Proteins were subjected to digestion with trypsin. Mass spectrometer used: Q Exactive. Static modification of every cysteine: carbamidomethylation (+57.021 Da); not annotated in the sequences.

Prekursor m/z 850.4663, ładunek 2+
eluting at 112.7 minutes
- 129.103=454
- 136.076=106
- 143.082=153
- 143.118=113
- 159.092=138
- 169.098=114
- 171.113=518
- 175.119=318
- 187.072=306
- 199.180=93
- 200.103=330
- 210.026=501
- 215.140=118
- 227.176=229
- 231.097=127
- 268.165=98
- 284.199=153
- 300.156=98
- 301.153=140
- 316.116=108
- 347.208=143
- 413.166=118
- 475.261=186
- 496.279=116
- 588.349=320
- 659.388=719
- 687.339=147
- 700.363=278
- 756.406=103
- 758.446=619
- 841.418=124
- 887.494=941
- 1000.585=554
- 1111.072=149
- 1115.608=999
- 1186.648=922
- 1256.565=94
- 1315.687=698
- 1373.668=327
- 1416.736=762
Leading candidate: VALTEADLEVALQTAR, probability 99%
Mods: none
Chemical formula: C73H126N20O26
Error: +1.7 ppm
Matched intensity: 75%
Bonds covered: 13 of 15
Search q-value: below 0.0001
Measured neutral mass: 1698.918 Da
Order taken from the database: V1-A2, T14-A15
Peak assignments: a2+ = 143.118, b2+ = 171.113, y1+ = 175.119, int. AD = 187.072, int. LT = 215.140, int. TE = 231.097, b3+ = 284.199, int. ADL = 300.156, int. QTA = 301.153, int. EAD = 316.116, y3+ = 347.208, y4+ = 475.261, b5-H2O+ = 496.279, y5+ = 588.349, y6+ = 659.388, b7+ = 700.363, y14-H2O++ = 756.406, y7+ = 758.446, y8+ = 887.494, y9+ = 1000.585, y10+ = 1115.608, y11+ = 1186.648, y12+ = 1315.687, y13+ = 1416.736